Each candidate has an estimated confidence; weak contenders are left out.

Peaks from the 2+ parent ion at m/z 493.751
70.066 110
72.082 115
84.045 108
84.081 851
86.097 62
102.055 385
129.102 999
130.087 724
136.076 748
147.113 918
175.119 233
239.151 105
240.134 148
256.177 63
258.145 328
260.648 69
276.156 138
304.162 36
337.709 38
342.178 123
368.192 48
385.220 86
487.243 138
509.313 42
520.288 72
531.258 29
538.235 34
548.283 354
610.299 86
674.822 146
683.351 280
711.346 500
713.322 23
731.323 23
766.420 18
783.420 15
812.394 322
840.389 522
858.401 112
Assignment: VREYYEK (prob. 0.99)
Elemental formula: C45H67N11O14
Share of listed intensity explained: 84%
Backbone bonds with an ion: 5 of 6
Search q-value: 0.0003
Protein's organism: Mus musculus
Precursor neutral mass: 985.487 Da
Stretches of unproven order: V1-R2
Assignments: 129.102 y(1)-H2O+; 147.113 y(1)+; 84.081 immonium K-NH3; 136.076 immonium Y; 130.087 y(1)-NH3+; 840.389 b(6)+; 711.346 b(5)+; 102.055 immonium E; 548.283 b(4)+; 258.145 y(2)-H2O+; 812.394 a(6)+; 683.351 a(5)+; 276.156 y(2)+; 72.082 immonium V; 84.045 immonium E-H2O; 239.151 b(2)-NH3+; 385.220 b(3)+; 520.288 a(4)+; 256.177 b(2)+; 368.192 b(3)-NH3+; 531.258 b(4)-NH3+; 731.323 y(5)+

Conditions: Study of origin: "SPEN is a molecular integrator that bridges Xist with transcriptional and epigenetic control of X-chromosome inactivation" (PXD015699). The analysed material came from Mus musculus. Recorded for this sample: material: nuclear extract; extract: GFP-trap immunoprecipitate. Digestion enzyme: trypsin. Fragmentation was carried out by HCD, with Q Exactive HF-X as the instrument.